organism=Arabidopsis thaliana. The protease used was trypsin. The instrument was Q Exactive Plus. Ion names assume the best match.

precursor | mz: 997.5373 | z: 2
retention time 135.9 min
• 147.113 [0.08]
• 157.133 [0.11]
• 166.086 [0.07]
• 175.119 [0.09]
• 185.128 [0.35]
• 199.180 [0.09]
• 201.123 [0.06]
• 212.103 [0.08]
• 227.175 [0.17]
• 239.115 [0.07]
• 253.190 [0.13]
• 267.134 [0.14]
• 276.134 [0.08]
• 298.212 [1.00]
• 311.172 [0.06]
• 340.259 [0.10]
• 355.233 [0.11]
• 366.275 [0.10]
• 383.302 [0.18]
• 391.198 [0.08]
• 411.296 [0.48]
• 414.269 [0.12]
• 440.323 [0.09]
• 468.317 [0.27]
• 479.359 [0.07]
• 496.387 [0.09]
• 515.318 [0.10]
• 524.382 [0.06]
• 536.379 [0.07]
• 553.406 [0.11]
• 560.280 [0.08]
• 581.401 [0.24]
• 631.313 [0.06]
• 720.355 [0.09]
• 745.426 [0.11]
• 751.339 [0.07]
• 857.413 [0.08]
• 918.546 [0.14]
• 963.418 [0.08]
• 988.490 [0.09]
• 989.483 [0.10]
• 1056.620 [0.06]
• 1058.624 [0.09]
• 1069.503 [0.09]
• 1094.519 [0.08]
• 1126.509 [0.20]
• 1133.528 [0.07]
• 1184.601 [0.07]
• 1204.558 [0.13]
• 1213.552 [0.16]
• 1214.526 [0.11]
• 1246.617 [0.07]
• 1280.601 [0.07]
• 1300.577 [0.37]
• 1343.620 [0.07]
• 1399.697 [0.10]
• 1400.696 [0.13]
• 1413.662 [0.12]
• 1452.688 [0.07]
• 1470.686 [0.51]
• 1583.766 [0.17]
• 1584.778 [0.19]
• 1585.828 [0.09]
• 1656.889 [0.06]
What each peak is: 166.086 y(1), 267.134 y(2), 720.355 y(7), 857.413 y(8), 1069.503 y(10), 1126.509 y(11), 1213.552 y(12), 1300.577 y(13), 1413.662 y(14), 1470.686 y(15), 1583.766 y(16), 185.128 b(2), 298.212 b(3), 411.296 b(4), 524.382 b(5), 581.401 b(6), 1656.889 b(17), 391.198 y(4)-H2O, 157.133 a(2), 383.302 a(4), 496.387 a(5), 553.406 a(6), 199.180 int. LL-CO, 201.123 int. LS, 227.175 int. LL, 340.259 int. LLL, 1584.778 y(16) isotope
Candidate: ALLLLGLSSGPDHPDVAATF
ID confidence: near certain
Competing matches: none found
Molecular formula: C91H144N22O28
Intensity explained: 61%
Cleavages seen: 14 of 19
Measured neutral mass: 1993.060 Da
Cleavage: one end was not made by the enzyme